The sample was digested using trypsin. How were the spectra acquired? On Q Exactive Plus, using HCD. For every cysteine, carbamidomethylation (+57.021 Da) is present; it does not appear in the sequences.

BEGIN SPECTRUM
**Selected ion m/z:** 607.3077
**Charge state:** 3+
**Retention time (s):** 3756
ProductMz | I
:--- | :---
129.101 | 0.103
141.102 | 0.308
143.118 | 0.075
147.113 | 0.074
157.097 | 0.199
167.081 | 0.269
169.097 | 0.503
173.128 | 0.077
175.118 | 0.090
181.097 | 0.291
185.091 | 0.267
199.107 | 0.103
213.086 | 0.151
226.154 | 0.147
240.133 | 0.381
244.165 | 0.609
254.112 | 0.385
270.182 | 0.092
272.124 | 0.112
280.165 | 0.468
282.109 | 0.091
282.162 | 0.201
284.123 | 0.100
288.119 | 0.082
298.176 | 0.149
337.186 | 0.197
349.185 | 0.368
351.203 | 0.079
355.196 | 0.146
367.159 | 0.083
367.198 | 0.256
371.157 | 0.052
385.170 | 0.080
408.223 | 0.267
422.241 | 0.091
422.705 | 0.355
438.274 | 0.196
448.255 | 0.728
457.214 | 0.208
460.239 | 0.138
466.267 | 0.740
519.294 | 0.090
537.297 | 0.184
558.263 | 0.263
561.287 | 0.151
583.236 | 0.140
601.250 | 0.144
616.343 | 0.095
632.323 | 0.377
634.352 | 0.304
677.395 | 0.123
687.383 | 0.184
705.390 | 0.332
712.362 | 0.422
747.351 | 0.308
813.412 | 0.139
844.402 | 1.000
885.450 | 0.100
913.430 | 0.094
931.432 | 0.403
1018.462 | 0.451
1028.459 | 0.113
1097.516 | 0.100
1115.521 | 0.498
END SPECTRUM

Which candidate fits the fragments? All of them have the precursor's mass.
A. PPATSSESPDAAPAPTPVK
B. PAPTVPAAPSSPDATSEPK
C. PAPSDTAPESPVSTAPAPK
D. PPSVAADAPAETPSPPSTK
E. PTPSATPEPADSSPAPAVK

Selected: B, PAPTVPAAPSSPDATSEPK. The b and y ion matches total 3 for A, 17 for B, 3 for C, 2 for D and 2 for E.

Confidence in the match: very high
Marked peaks: y8 = 844.402, b5 = 466.267, b5-H2O = 448.255, y2 = 244.165, b2 = 169.097, y11 = 1115.521, PTV-H2O internal = 280.165, y10 = 1018.462, y9 = 931.432, PSS-H2O internal = 254.112, PAA internal = 240.133, y6 = 632.323, b4-H2O = 349.185, y8++ = 422.705, b8 = 705.390, a2 = 141.102, y7 = 747.351, b7 = 634.352, PT-H2O internal = 181.097, PS-H2O internal = 167.081, PS internal = 185.091, y11++ = 558.263, b4 = 367.198, y9-H2O++ = 457.214, PS-CO internal = 157.097, PAAP internal = 337.186, b8-H2O = 687.383, y5 = 561.287, PD internal = 213.086, PTV internal = 298.176, y2-H2O = 226.154, y3-H2O = 355.196, y4 = 460.239, a8 = 677.395, PSS internal = 272.124, PT internal = 199.107, y1-H2O = 129.101, PDA internal = 284.123, y11-H2O = 1097.516, b7-H2O = 616.343, y9-H2O = 913.430, DAT internal = 288.119, PDAT internal = 385.170, y1 = 147.113, SPDA internal = 371.157